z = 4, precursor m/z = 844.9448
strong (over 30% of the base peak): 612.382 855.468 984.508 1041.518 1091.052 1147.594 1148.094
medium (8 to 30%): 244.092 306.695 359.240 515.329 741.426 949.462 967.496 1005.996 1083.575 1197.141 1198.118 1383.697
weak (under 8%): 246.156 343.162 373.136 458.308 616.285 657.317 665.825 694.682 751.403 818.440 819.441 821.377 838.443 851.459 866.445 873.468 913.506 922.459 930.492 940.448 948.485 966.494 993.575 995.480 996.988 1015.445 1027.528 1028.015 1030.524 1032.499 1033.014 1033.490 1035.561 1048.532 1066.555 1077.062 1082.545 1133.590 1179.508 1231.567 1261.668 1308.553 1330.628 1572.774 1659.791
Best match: SAYDLRDPNAQVIESHTLAVLVENEPGVLAR
Reliability: secure, 99%
Elemental formula: C147H238N42O49; Precursor error: +2.3 ppm; Matched intensity: 85%; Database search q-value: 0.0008; Protein match: Acetolactate synthase small subunit (Pden_2170, A1B418); Protein positions: 14-44; Species: Paracoccus denitrificans; Specificity: one end was not made by the enzyme
Annotated peaks:
| m/z | ion |
|---|---|
| 246.156 | y2 |
| 359.240 | y3 |
| 458.308 | y4 |
| 515.329 | y5 |
| 612.382 | y6 |
| 306.695 | y6++ |
| 741.426 | y7 |
| 855.468 | y8 |
| 984.508 | y9 |
| 1083.575 | y10 |
| 821.377 | b7 |
| 1231.567 | b11 |
| 616.285 | b11++ |
| 1330.628 | b12 |
| 665.825 | b12++ |
| 1572.774 | b14 |
| 1659.791 | b15 |
| 949.462 | b17++ |
| 1005.996 | b18++ |
| 1041.518 | b19++ |
| 694.682 | b19+++ |
| 1091.052 | b20++ |
| 1147.594 | b21++ |
| 1197.141 | b22++ |
| 922.459 | b25+++ |
| 838.443 | y8-NH3 |
| 966.494 | y9-H2O |
| 967.496 | y9-NH3 |
| 1066.555 | y10-NH3 |
| 1015.445 | b9-NH3 |
| 657.317 | b12-NH3++ |
| 940.448 | b17-H2O++ |
| 996.988 | b18-H2O++ |
| 1032.499 | b19-H2O++ |
| 1033.014 | b19-NH3++ |
| 1082.545 | b20-NH3++ |
| 244.092 | int(EN) |
| 343.162 | int(VEN) |
| 373.136 | int(ENE) |
| 1148.094 | b21++ iso1 |

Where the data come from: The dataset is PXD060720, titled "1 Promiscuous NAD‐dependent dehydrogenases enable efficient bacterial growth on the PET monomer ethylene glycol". The sample was obtained from Paracoccus denitrificans SD1. Conditions of this sample: material: cells. Enzyme used for proteolysis: trypsin. Note that the data were acquired on Orbitrap Exploris 480 with HCD fragmentation.